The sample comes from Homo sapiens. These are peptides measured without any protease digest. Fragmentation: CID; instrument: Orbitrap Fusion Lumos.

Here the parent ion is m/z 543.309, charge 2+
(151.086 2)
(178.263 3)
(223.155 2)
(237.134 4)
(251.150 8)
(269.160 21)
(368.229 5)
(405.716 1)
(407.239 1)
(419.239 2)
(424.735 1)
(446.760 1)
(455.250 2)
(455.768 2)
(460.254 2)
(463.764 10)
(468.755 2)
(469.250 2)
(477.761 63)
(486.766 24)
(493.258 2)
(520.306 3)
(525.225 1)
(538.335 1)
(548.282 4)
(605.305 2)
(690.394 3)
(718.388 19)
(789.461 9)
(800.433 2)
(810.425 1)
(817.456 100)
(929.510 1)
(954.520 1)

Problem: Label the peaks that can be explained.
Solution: 817.456 -> b7; 477.761 -> b8++; 269.160 -> y2; 718.388 -> b6; 789.461 -> a7; 251.150 -> y2-H2O; 368.229 -> y3; 548.282 -> b4; 237.134 -> internal VH; 690.394 -> a6; 605.305 -> b5; 469.250 -> b8-NH3++; 800.433 -> b7-NH3; 468.755 -> b8-H2O++; 419.239 -> b3; 929.510 -> y8; 407.239 -> internal GIVH; 954.520 -> b8; 538.335 -> y5

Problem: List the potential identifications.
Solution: RYVEGIVHL [almost certain]

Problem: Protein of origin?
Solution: Polyunsaturated fatty acid lipoxygenase ALOX12 (ALOX12, P18054), residues 473 to 481.